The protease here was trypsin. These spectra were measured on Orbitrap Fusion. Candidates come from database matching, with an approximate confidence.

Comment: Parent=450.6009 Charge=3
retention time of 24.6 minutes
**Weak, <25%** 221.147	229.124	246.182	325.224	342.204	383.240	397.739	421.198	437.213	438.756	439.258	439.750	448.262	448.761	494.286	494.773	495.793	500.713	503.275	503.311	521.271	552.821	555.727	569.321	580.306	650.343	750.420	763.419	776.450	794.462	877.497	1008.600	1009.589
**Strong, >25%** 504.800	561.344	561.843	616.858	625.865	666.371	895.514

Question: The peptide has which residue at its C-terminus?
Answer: The residue is lysine (K).

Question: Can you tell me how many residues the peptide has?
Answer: Residues: 11.

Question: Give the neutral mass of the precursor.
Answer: M = (m/z − 1.00728) × 3 = 1348.781 Da.

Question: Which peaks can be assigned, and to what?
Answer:
m/z 246.182: y2
m/z 383.240: y3
m/z 569.321: y4
m/z 666.371: y5
m/z 794.462: y6
m/z 397.739: y6++
m/z 895.514: y7
m/z 448.262: y7++
m/z 1008.600: y8
m/z 504.800: y8++
m/z 561.344: y9++
m/z 625.865: y10++
m/z 342.204: b3
m/z 552.821: b9++
m/z 877.497: y7-H2O
m/z 439.258: y7-H2O++
m/z 439.750: y7-NH3++
m/z 495.793: y8-H2O++
m/z 616.858: y10-H2O++
m/z 421.198: internal-PWH
m/z 561.843: y9++ iso1

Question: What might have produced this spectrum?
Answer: VEILTKPWHVK, secure, 99%

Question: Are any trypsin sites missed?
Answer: Missed sites: 0.